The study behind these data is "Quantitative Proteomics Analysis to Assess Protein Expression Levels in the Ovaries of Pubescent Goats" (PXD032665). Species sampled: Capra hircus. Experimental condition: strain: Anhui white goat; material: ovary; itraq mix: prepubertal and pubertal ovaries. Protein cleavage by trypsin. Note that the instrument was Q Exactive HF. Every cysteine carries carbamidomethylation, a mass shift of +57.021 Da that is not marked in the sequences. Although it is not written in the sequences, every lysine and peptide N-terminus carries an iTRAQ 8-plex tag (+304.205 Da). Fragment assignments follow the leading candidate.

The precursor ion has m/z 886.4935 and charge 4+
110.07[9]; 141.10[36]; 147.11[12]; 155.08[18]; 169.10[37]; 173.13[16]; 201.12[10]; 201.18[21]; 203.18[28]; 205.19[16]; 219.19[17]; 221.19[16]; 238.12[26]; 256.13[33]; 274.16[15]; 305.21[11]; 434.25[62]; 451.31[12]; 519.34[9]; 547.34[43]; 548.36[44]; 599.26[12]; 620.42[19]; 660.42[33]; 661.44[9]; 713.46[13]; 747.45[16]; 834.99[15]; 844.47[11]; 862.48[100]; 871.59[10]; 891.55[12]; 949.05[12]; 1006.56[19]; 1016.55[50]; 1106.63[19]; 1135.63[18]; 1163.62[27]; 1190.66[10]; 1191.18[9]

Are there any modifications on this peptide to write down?
None.

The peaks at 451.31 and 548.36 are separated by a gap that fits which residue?
Delta = 97.05; match: proline (P) (residue mass 97.05).

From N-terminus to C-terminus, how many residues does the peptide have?
27 residues in total.

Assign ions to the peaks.
451.31 (y1 +K), 548.36 (y2 +P), 871.59 (y5 +PLL), 620.42 (y8^2 +LVR), 713.46 (y10^2 +AD), 834.99 (y12^2 +NE), 891.55 (y13^2 +I), 949.05 (y14^2 +D), 1006.56 (y15^2 +D), 1106.63 (y17^2 +SI), 1190.66 (y19^2 +PA), 434.25 (b1 +E), 547.34 (b2 +I), 660.42 (b3 +L), 747.45 (b4 +S), 862.48 (b5 +D), 1016.55 (b7 +PG), 1163.62 (b8 +F), 844.47 (b5-18), 519.34 (a2), 1135.63 (a8), 155.08 (int PG), 169.10 (int PA), 173.13 (int LS-28), 201.12 (int LS), 238.12 (int PAS-18), 256.13 (int PAS), 599.26 (int PASIDD), 305.21 (whole tag)

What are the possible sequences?
EILSDPGFPASIDDINEADLVRPLLPK (99%)